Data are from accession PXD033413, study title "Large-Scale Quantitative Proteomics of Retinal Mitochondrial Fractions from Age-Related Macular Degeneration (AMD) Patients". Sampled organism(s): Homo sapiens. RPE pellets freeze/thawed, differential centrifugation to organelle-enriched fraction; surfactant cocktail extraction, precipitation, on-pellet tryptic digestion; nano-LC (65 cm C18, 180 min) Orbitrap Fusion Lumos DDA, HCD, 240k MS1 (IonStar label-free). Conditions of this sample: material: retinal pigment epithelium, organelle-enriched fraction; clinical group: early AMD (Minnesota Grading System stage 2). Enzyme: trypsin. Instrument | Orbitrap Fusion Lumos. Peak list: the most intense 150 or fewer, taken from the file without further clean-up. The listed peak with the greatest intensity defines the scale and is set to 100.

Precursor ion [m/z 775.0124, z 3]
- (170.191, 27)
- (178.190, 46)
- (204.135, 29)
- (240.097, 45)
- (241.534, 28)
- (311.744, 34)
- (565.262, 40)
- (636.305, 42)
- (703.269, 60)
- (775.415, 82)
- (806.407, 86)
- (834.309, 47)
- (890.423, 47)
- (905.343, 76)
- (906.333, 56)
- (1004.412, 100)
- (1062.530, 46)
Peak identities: y5 = 565.262 | y6 +A = 636.305 | y8 +GL = 806.407 | y11 +GQA = 1062.530 | b5 = 703.269 | b6 +M = 834.309 | b7 +A = 905.343 | b8 +V = 1004.412
Match: C[Carbamidomethyl]FFHQ[Ammonia-loss]MAVEQGQAGLAAMDTK
Match probability: 35%
Could also be: none close
Measured neutral mass: 2322.015 Da